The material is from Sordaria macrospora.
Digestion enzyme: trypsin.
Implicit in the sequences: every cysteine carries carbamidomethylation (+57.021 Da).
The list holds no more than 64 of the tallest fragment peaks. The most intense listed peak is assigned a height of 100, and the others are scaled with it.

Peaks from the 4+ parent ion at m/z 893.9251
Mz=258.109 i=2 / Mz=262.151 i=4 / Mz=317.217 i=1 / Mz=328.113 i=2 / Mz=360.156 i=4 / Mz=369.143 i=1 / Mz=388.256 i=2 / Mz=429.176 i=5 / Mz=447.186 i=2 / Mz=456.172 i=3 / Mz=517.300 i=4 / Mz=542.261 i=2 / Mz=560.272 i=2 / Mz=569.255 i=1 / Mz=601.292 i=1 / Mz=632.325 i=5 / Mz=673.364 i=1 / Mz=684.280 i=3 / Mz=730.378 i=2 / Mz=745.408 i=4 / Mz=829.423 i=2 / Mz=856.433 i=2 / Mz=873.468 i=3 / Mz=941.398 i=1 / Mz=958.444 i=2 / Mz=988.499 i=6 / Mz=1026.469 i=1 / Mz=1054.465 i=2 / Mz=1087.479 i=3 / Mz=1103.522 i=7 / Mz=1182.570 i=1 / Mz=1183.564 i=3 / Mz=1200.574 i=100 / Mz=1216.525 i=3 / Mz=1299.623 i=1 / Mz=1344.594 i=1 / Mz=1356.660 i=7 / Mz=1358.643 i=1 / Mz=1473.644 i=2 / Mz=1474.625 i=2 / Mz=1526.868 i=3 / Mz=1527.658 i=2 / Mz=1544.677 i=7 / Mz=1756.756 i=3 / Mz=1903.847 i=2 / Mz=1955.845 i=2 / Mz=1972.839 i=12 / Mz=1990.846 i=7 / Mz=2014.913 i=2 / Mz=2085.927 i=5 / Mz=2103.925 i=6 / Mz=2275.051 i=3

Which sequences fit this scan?
TKDLGGEQEEEQEAPDFSLLGVPDDQLDEAGLK
Confidence: 99%

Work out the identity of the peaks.
internal-EQ 258.109, y3+ 317.217, internal-PDD 328.113, internal-PDF 360.156, y4+ 388.256, internal-PDFS 447.186, internal-PDDQ 456.172, y5+ 517.300, internal-PDFSL 560.272, internal-PDDQL 569.255, y6+ 632.325, internal-PDDQLD 684.280, y7+ 745.408, y8-NH3+ 856.433, y8+ 873.468, b9+ 958.444, y9+ 988.499, b10+ 1087.479, y10+ 1103.522, y11-H2O+ 1182.570, y11-NH3+ 1183.564, y11+ 1200.574, b11+ 1216.525, y12+ 1299.623, b12+ 1344.594, y13+ 1356.660, b13+ 1473.644, b14-NH3+ 1527.658, b14+ 1544.677, b16+ 1756.756, b17+ 1903.847, b18-H2O+ 1972.839, b18+ 1990.846, b19-H2O+ 2085.927, b19+ 2103.925

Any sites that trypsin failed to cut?
Number missed: 1, directly after K2.

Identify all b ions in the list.
b9, b10, b11, b12, b13, b14, b16, b17, b18 and b19.